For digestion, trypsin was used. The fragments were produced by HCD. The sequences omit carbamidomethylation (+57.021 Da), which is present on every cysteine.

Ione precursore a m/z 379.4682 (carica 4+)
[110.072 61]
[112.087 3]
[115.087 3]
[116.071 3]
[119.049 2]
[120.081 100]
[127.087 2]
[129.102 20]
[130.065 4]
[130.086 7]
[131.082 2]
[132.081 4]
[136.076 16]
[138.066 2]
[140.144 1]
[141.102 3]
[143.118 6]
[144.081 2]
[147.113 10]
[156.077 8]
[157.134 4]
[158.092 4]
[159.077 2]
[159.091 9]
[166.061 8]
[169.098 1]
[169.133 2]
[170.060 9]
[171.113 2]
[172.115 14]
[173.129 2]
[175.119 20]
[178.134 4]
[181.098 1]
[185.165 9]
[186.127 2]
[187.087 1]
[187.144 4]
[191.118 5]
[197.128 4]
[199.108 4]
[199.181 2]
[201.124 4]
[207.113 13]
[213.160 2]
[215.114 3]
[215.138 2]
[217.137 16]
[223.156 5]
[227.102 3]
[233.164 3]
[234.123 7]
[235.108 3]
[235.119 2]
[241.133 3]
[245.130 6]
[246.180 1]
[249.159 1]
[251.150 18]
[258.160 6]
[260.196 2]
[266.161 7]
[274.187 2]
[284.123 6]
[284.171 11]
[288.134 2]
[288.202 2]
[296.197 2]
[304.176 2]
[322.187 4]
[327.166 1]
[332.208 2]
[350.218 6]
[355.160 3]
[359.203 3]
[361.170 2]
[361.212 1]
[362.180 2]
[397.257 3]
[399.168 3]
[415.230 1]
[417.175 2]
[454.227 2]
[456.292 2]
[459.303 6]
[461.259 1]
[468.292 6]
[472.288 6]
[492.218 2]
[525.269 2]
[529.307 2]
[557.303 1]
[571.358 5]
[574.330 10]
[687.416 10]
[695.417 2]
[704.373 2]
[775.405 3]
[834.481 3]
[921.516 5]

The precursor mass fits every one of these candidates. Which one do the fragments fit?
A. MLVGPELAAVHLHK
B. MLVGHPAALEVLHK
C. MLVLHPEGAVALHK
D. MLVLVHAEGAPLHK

The answer is MLVLHPEGAVALHK, option C. b and y ions matched: 4 for A, 4 for B, 8 for C and 4 for D.

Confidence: firm
Ions assigned:
ion	m/z
y1 +K	147.113
y2 +H	284.171
y3 +L	397.257
y4 +A	468.292
y7 +GAV	695.417
y9 +PE	921.516
y9^2	461.259
b2 +ML	245.130
y1-H2O	129.102
y1-NH3	130.086
y2-H2O	266.161
a2	217.137
internal-PEG	284.123
internal-ALH	322.187
internal-VLH	350.218
internal-PEGA	355.160
internal-PEGAV	454.227
internal-PEGAVA	525.269
imm(H)	110.072